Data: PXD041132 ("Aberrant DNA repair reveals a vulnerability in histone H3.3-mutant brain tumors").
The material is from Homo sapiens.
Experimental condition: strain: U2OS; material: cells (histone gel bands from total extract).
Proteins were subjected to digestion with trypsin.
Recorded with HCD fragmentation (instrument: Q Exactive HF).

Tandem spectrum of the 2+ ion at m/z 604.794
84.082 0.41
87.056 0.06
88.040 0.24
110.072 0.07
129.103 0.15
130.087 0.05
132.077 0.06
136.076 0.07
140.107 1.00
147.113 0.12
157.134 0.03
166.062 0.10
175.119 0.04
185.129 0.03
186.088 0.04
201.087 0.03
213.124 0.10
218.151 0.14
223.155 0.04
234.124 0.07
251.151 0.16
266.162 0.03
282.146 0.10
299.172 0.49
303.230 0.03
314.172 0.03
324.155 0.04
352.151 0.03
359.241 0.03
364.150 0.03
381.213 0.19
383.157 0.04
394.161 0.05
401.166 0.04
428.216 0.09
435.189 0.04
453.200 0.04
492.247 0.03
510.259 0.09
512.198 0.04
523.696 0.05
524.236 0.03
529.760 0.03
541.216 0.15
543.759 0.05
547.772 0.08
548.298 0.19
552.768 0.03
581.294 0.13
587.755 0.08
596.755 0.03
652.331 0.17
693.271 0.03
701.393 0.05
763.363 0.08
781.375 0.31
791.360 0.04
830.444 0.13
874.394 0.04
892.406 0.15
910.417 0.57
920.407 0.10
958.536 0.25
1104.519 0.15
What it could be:
- NK[Propionyl]EEAAEYAK (prob. 90%)
PTMs: propionylation on K2
Calculated monoisotopic mass: 1207.5721 Da
Share of listed intensity explained: 49%
Bonds covered: 9 of 9
Protein: Small ribosomal subunit protein eS6 (RPS6, P62753)
Residues: 202-211
Protein's organism: Homo sapiens
Measured neutral mass: 1207.573 Da
Ion assignments: 84.08: immonium K-NH3; 87.06: a1; 129.10: y1-H2O; 130.09: y1-NH3; 136.08: immonium Y; 147.11: y1; 218.15: y2; 282.15: b2-NH3; 299.17: b2; 364.15: int. AEY; 381.21: y3; 401.17: int. EEAA; 428.22: b3; 435.19: int. AAEY; 492.25: y4-H2O; 510.26: y4; 547.77: y9^2; 581.29: y5; 652.33: y6; 763.36: y7-H2O; 781.38: y7; 892.41: y8-H2O; 910.42: y8